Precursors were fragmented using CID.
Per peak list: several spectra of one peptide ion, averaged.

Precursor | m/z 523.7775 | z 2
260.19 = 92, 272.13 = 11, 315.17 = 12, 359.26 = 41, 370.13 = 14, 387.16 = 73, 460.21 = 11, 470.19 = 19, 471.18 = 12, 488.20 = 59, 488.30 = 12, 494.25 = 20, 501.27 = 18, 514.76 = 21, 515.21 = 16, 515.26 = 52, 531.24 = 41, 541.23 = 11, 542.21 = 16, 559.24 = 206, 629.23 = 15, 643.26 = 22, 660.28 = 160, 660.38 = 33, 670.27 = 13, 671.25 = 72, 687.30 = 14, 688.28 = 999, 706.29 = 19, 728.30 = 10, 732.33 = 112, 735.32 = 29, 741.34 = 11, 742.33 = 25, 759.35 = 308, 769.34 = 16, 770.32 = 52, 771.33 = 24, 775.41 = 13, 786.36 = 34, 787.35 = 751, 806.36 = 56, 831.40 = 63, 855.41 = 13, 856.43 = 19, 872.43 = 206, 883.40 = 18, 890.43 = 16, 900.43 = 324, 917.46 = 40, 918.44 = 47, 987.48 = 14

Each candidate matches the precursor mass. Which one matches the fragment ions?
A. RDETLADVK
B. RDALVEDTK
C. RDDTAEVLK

C fits best. Matched b and y ions: 4 for A, 4 for B and 13 for C.

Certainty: high, 99%
Assigned peaks: 260.19 y2, 272.13 b2, 359.26 y3, 370.13 b3-NH3, 387.16 b3, 460.21 a4, 470.19 b4-H2O, 471.18 b4-NH3, 488.20 b4, 488.30 y4, 514.76 precursor-H2O++, 515.26 precursor-NH3++, 531.24 a5, 541.23 b5-H2O, 542.21 b5-NH3, 559.24 b5, 660.28 a6, 660.38 y6, 670.27 b6-H2O, 671.25 b6-NH3, 688.28 b6, 759.35 a7, 769.34 b7-H2O, 770.32 b7-NH3, 771.33 b7-NH3 M+1, 775.41 y7, 787.35 b7, 872.43 a8, 883.40 b8-NH3, 890.43 y8, 900.43 b8